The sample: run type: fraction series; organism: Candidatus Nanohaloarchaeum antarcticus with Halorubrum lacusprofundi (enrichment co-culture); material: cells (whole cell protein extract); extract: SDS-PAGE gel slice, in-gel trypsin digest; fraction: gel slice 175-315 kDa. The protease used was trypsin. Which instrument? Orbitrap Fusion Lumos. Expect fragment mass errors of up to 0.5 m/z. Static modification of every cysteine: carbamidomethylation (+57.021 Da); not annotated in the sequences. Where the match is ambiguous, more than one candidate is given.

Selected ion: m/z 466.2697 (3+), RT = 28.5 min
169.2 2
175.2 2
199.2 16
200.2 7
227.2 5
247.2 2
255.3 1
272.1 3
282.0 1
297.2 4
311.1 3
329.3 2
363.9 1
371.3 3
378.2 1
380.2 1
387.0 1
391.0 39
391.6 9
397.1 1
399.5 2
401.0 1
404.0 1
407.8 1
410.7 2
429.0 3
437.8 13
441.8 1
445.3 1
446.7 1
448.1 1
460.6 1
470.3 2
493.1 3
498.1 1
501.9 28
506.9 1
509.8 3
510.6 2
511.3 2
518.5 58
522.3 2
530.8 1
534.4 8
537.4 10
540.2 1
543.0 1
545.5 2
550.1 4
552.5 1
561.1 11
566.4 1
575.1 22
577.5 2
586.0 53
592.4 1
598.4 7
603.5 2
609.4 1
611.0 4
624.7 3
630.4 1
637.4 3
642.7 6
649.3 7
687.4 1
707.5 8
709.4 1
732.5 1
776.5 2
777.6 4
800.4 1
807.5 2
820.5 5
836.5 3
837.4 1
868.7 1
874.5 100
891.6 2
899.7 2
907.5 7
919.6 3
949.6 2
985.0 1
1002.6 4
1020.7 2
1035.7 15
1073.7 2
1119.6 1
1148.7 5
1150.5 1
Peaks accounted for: {"y2": 272.1, "y3": 371.3, "y4": 534.4, "y5": 649.3, "y6": 777.6, "y7": 874.5, "y7^2+": 437.8, "y8": 1002.6, "y8^2+": 501.9, "y9": 1073.7, "y9^2+": 537.4, "y10^2+": 586.0, "y10^3+": 391.0, "y11^2+": 642.7, "b2": 227.2, "a2": 199.2}
Possible identities: {"ILPAKPQDYVPR": "near certain, 99%"}
Modifications: none
Chemical formula: C65H105N17O17
Intensity explained: 53%
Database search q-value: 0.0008
Observed mass: 1395.787 Da
Residues the ladder does not order: P11-R12